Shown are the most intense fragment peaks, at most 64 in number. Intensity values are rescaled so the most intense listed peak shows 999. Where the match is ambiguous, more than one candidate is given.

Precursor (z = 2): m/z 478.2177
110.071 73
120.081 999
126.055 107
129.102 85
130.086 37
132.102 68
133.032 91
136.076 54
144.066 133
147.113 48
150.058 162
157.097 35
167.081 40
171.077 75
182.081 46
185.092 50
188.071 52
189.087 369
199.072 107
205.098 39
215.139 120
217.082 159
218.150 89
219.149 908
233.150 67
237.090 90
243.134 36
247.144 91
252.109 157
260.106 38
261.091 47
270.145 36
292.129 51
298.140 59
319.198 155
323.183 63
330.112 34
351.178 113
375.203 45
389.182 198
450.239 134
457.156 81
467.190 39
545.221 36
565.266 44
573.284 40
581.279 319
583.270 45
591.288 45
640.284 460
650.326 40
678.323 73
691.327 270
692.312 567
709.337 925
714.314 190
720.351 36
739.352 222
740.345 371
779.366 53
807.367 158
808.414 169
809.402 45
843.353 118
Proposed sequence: DTVGGHPSW
Estimated probability: 0.99
Formula: C42H58N12O14
Calculated monoisotopic mass: 954.4195 Da
Bonds covered: 5 of 8
Source protein: Testis development-related protein (TDRP, Q86YL5)
Species: Homo sapiens
Observed mass: 954.421 Da
Order not shown by the fragments: D1-T2, G4-H6
Assigned peaks:
110.071 73 H immonium
120.081 999 n/a
126.055 107 n/a
129.102 85 n/a
130.086 37 n/a
132.102 68 n/a
133.032 91 n/a
136.076 54 n/a
144.066 133 n/a
147.113 48 n/a
150.058 162 n/a
157.097 35 n/a
167.081 40 n/a
171.077 75 n/a
182.081 46 n/a
185.092 50 n/a
188.071 52 n/a
189.087 369 a2+
199.072 107 b2-H2O+
205.098 39 y1+
215.139 120 n/a
217.082 159 b2+
218.150 89 n/a
219.149 908 n/a
233.150 67 n/a
237.090 90 n/a
243.134 36 n/a
247.144 91 n/a
252.109 157 n/a
260.106 38 n/a
261.091 47 n/a
270.145 36 n/a
292.129 51 y2+
298.140 59 b3-H2O+
319.198 155 n/a
323.183 63 n/a
330.112 34 n/a
351.178 113 n/a
375.203 45 n/a
389.182 198 y3+
450.239 134 n/a
457.156 81 n/a
467.190 39 n/a
545.221 36 n/a
565.266 44 n/a
573.284 40 n/a
581.279 319 n/a
583.270 45 n/a
591.288 45 n/a
640.284 460 y6+
650.326 40 n/a
678.323 73 n/a
691.327 270 n/a
692.312 567 n/a
709.337 925 n/a
714.314 190 n/a
720.351 36 n/a
739.352 222 y7+
740.345 371 n/a
779.366 53 n/a
807.367 158 n/a
808.414 169 n/a
809.402 45 n/a
843.353 118 n/a
Looks chimeric with: FVQMMTAK (2+), giving 147.113: y1+, 218.150: y2+, 247.144: b2+, 319.198: y3+, 375.203: b3+, 450.239: y4+, 581.279: y5+, 709.337: y6+

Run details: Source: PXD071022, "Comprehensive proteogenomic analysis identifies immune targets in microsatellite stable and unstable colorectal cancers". The sample was prepared from Homo sapiens. Sample details: material: primary tumor tissue (large intestine); clinical group: colorectal adenocarcinoma; extract: HLA class I peptides (W6/32 immunoprecipitation). The spectra come from peptides that were not subjected to protease digestion. Data were collected on Orbitrap Ascend.